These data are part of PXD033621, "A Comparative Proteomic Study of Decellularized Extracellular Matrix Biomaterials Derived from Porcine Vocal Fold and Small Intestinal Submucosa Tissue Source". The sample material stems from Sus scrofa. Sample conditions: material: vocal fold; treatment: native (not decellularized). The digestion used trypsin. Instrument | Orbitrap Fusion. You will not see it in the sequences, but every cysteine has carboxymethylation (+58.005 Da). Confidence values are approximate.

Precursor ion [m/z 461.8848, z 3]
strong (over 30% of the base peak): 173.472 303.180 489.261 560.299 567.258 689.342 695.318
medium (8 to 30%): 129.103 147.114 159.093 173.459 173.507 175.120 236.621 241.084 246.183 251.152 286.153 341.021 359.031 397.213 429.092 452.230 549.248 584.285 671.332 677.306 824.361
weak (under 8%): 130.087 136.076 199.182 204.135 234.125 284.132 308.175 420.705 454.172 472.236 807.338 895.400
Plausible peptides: {"LHGSGDQEAWQR": "99%"}
Formula: C58H86N20O20
Calculated mass: 1382.6327 Da
Intensity explained: 66%
Backbone bonds with an ion: 9 of 11
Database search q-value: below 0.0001
Stretches of unproven order: L1-H2, S4-G5
Labelled peaks: y3 = 489.261, y4 = 560.299, b6 = 567.258, y2 = 303.180, b7 = 695.318, y5 = 689.342, y1 = 175.120, b2 = 251.152, immonium W = 159.093, b8 = 824.361, y2-NH3 = 286.153, b5 = 452.230, b6-H2O = 549.248, y3-NH3++ = 236.621, y5-H2O = 671.332, b7-H2O = 677.306, y3-NH3 = 472.236, b6++ = 284.132, b3 = 308.175, b9 = 895.400, b8-NH3 = 807.338